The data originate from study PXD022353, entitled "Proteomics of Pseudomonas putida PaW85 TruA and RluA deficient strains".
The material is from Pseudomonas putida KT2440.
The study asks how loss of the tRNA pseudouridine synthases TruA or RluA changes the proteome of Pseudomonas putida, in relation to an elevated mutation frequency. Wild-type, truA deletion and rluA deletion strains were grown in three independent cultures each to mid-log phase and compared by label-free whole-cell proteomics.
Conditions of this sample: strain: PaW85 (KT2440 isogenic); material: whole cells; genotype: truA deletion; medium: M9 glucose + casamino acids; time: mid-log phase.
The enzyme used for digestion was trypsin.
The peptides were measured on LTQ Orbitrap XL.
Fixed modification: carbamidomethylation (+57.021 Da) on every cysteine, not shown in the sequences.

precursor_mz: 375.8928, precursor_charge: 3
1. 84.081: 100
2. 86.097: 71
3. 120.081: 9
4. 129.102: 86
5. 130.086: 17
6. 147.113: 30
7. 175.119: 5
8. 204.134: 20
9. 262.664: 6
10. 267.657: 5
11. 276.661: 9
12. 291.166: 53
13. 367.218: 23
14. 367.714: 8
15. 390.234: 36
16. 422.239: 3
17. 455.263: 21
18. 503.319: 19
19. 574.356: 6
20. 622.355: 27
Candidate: AGKPTPALVSGK (confidence 99%)
Modified residues: none; Chemical formula: C50H88N14O15; Precursor error: +1.1 ppm; Bonds covered: 7 of 11; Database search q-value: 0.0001; Organism: Pseudomonas putida; Observed mass: 1124.657 Da; Order taken from the database: A1-T5
Fragment assignments: 84.081 = imm. K-NH3, 86.097 = imm. L/I, 120.081 = b3-H2O++, 129.102 = y1-H2O, 130.086 = y1-NH3, 147.113 = y1, 204.134 = y2, 267.657 = b6-H2O++, 276.661 = b6++, 291.166 = y3, 390.234 = y4, 455.263 = b5, 503.319 = y5, 574.356 = y6